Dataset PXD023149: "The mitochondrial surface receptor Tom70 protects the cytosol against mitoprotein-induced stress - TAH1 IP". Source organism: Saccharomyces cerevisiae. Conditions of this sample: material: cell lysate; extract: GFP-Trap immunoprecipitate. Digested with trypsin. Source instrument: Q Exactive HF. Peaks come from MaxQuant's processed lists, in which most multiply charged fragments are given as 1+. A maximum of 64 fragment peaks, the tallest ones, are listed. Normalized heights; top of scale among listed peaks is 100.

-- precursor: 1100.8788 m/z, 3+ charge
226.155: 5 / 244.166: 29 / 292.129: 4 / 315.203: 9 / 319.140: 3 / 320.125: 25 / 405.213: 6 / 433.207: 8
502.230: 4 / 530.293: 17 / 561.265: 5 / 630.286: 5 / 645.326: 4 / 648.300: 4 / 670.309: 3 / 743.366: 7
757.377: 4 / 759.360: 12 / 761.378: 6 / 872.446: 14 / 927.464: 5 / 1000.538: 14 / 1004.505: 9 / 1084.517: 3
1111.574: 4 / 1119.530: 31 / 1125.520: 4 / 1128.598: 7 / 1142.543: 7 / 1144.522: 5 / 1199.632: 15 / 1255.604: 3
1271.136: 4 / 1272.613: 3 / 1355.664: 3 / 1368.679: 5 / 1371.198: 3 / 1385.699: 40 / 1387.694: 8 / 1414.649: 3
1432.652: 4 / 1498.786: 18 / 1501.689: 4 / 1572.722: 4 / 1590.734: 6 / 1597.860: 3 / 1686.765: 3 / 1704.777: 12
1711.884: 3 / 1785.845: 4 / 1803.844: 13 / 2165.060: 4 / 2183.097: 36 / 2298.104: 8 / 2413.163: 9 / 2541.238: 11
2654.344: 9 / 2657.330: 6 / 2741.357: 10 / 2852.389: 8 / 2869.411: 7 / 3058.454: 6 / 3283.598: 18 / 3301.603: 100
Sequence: N[Deamidated]GFIQSLKDDPSQSANVLGEAQKLNDSQAPK
Match probability: 98%
Close rivals: none close
Modifications: deamidation on N1
Chemical formula: C140H226N40O52
Calculated monoisotopic mass: 3299.6270 Da
Bonds covered: 20 of 30
Measured neutral mass: 3299.615 Da
Stretches of unproven order: N1-F3, K8-D9, P11-A15, G19-E20, S27-Q28, P30-K31
Peak identities:
y2-H2O: 226.16
y2: 244.17
a3: 292.13
y3: 315.20
b3: 320.13
a4: 405.21
b4: 433.21
y5: 530.29
b5: 561.27
b6-H2O: 630.29
y6: 645.33
b6: 648.30
b7-H2O: 743.37
y7: 759.36
b7: 761.38
y8: 872.45
y9: 1000.54
b9: 1004.51
y10-NH3: 1111.57
b10: 1119.53
y10: 1128.60
b22-NH3++: 1142.54
y11: 1199.63
y13-NH3: 1368.68
y13: 1385.70
b13-NH3: 1414.65
y14: 1498.79
b14-NH3: 1501.69
b15-NH3: 1572.72
y15: 1597.86
b16-NH3: 1686.77
y16: 1711.88
b17-NH3: 1785.85
y21-NH3: 2165.06